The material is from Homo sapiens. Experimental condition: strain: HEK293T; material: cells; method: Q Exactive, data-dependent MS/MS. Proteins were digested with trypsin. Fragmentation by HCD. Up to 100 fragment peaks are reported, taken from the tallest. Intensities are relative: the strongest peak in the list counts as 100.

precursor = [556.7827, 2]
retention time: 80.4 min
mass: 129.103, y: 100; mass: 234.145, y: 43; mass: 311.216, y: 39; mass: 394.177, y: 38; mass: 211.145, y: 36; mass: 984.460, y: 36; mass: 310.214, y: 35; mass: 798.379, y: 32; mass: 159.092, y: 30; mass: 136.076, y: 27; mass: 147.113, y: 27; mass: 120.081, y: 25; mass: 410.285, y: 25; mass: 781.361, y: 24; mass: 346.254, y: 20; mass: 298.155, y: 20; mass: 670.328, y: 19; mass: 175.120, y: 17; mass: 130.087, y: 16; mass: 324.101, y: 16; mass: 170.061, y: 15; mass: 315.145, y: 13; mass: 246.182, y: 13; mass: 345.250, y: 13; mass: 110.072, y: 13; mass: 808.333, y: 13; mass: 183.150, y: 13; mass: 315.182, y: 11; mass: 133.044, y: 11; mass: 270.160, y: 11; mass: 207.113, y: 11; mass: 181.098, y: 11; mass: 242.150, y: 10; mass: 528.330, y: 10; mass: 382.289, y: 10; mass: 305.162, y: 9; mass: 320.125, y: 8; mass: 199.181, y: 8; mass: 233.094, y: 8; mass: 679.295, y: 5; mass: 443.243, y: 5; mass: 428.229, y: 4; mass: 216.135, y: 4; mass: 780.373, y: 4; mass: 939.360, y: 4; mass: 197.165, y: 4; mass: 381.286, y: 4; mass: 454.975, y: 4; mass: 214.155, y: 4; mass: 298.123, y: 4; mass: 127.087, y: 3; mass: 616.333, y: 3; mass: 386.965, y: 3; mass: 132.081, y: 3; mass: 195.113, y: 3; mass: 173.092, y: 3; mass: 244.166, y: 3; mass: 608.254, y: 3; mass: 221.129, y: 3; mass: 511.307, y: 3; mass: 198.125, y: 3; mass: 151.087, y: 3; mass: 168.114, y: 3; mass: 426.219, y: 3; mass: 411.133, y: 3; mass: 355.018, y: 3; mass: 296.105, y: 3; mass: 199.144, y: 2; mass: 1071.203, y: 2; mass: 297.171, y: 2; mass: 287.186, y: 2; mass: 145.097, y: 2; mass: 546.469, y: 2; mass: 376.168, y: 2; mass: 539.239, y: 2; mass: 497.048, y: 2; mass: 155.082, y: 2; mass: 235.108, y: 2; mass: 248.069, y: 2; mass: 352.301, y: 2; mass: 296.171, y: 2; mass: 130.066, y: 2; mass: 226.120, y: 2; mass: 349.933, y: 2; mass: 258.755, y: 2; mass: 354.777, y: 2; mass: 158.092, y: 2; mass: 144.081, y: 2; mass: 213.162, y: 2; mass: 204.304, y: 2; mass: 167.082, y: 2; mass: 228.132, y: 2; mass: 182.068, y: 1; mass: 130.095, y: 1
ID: KWQIYC[Carbamidomethyl]SK 0.99
Mods: carbamidomethylation on C6 | Formula: C51H77N13O13S | Theoretical neutral mass: 1111.5485 Da | Precursor mass error: +2.2 ppm
Peak annotations:
* 129.103 = y(1)-18
* 130.087 = y(1)-17
* 133.044 = immonium C(cam)
* 136.076 = immonium Y
* 147.113 = y(1)
* 159.092 = immonium W
* 216.135 = y(2)-18
* 234.145 = y(2)
* 287.186 = a(2)
* 297.171 = b(2)-18
* 298.155 = b(2)-17
* 315.182 = b(2)
* 376.168 = y(3)-18
* 394.177 = y(3)
* 411.133 = YC[Carbamidomethyl]S internal
* 426.219 = b(3)-17
* 428.229 = WQI internal
* 443.243 = b(3)
* 539.239 = y(4)-18
* 670.328 = y(5)
* 780.373 = y(6)-18
* 781.361 = y(6)-17
* 798.379 = y(6)
* 984.460 = y(7)